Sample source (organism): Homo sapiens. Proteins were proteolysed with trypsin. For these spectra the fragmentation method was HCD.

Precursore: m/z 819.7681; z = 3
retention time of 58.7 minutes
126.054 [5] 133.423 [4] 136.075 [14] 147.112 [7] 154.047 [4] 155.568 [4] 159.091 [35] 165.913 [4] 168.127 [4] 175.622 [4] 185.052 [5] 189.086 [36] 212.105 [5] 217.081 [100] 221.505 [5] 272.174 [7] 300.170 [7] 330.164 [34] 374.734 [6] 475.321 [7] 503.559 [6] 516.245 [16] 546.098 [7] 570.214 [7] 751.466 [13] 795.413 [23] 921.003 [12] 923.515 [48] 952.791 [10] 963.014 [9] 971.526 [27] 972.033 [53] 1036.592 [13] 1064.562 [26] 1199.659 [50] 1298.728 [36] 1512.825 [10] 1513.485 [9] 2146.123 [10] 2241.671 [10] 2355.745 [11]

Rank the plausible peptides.
#1 SELWTAQETIVYLGDYLTVKK | 0.99

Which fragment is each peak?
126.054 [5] [unassigned] 133.423 [4] [unassigned] 136.075 [14] [Imm-Y] 147.112 [7] [y1] 154.047 [4] [unassigned] 155.568 [4] [unassigned] 159.091 [35] [Imm-W] 165.913 [4] [unassigned] 168.127 [4] [unassigned] 175.622 [4] [unassigned] 185.052 [5] [unassigned] 189.086 [36] [a2] 212.105 [5] [unassigned] 217.081 [100] [b2] 221.505 [5] [unassigned] 272.174 [7] [internal LW-CO] 300.170 [7] [internal LW] 330.164 [34] [b3] 374.734 [6] [unassigned] 475.321 [7] [y4] 503.559 [6] [unassigned] 516.245 [16] [b4] 546.098 [7] [unassigned] 570.214 [7] [unassigned] 751.466 [13] [y6] 795.413 [23] [unassigned] 921.003 [12] [y16²⁺] 923.515 [48] [y8] 952.791 [10] [unassigned] 963.014 [9] [y17-NH3²⁺] 971.526 [27] [y17²⁺] 972.033 [53] [y17²⁺+i] 1036.592 [13] [y9] 1064.562 [26] [y18²⁺] 1199.659 [50] [y10] 1298.728 [36] [y11] 1512.825 [10] [unassigned] 1513.485 [9] [unassigned] 2146.123 [10] [unassigned] 2241.671 [10] [unassigned] 2355.745 [11] [unassigned]